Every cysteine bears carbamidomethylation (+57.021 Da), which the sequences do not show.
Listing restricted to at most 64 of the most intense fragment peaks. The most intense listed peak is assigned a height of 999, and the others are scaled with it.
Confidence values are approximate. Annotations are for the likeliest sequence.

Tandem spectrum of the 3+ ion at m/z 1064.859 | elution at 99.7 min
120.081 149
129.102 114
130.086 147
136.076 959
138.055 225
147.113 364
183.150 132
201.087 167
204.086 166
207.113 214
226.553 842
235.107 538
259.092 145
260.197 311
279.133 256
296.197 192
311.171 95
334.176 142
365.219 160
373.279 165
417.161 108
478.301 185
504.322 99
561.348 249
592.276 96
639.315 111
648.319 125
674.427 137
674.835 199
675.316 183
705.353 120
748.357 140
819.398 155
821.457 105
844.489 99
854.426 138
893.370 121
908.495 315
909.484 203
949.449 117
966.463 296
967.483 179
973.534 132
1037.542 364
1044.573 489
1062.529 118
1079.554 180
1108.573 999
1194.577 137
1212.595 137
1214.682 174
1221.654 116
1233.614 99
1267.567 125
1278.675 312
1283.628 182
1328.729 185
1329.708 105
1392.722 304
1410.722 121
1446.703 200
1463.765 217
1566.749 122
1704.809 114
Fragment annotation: y1 +K at 147.113, y2 +L at 260.197, y3 +I at 373.279, y4 +M at 504.322, y5 +G at 561.348, y6 +L at 674.427, y7 +M(ox) at 821.457, y8 +S at 908.495, y9 +E at 1037.542, y10 +A at 1108.573, y11 +I at 1221.654, y12 +G at 1278.675, y13 +N at 1392.722, y14 +A at 1463.765, b2 +YA at 235.107, b3 +V at 334.176, b6 +SNG at 592.276, b7 +I at 705.353, b8 +N at 819.398, b9 +F at 966.463, b10 +I at 1079.554, b11 +D at 1194.577, b15 at 1566.749, y1-18 at 129.102, y1-17 at 130.086, y9-64 at 973.534, y10-64 at 1044.573, y12-64 at 1214.682, y13-64 at 1328.729, b9-17 at 949.449, b10-17 at 1062.529, a2 at 207.113, internal AE at 201.087, internal DTAE at 417.161, F immonium at 120.081, Y immonium at 136.076
First choice: YAVSNGINFIDTAEAYANGIAESM(ox)LGMILK
Posterior probability: 99%
Calculated monoisotopic mass: 3191.5519 Da; Intensity explained: 64%; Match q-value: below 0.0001; Species: Fervidobacterium pennivorans; Observed mass: 3191.555 Da

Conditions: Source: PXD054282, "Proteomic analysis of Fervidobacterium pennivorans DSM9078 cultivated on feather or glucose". This one is from Fervidobacterium pennivorans DSM 9078. Experimental condition: strain: DSM 9078; genome: CP003260. Digest: trypsin. Analysis was carried out on Orbitrap Exploris 480.